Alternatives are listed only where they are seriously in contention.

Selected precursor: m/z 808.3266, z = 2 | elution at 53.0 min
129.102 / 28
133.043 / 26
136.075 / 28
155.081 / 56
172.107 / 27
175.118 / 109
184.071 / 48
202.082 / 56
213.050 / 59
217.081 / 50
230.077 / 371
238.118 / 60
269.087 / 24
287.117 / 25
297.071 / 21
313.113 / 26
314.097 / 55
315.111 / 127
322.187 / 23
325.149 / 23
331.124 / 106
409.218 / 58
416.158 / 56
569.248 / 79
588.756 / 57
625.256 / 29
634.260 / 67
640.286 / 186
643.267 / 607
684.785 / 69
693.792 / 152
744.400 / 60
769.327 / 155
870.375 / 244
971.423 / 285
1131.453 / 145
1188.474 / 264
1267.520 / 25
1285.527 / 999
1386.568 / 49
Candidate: NDTPGC(cam)TTEAC(cam)SFR (prob. 0.99)
Calculated monoisotopic mass: 1614.6403 Da
Intensity explained: 91%
Cleavages seen: 12 of 13
Observed mass: 1614.639 Da
Order not shown by the fragments: N1-D2
Peak labels:
133.043 → imm C(cam)
155.081 → internal-PG
175.118 → y1+
202.082 → a2+
213.050 → b2-NH3+
217.081 → internal-DT
230.077 → b2+
313.113 → b3-H2O+
314.097 → b3-NH3+
315.111 → internal-PGC(cam)
322.187 → y2+
331.124 → b3+
409.218 → y3+
416.158 → internal-TPGC(cam)
569.248 → y4+
634.260 → y11-H2O++
640.286 → y5+
643.267 → y11++
684.785 → y12-H2O++
693.792 → y12++
769.327 → y6+
870.375 → y7+
971.423 → y8+
1131.453 → y9+
1188.474 → y10+
1267.520 → y11-H2O+
1285.527 → y11+
1386.568 → y12+

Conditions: Sample conditions: organism: microbial mat metagenome (Epsilon- and Gammaproteobacteria); material: filamentous microbial biofilm; setting: shallow-water marine gas vent, about 3 m depth; extract: total protein, Laemmli buffer and urea, in-gel trypsin digest; method: label-free nanoLC-MS/MS, C18, Q Exactive HF, data-dependent acquisition. Enzyme: trypsin.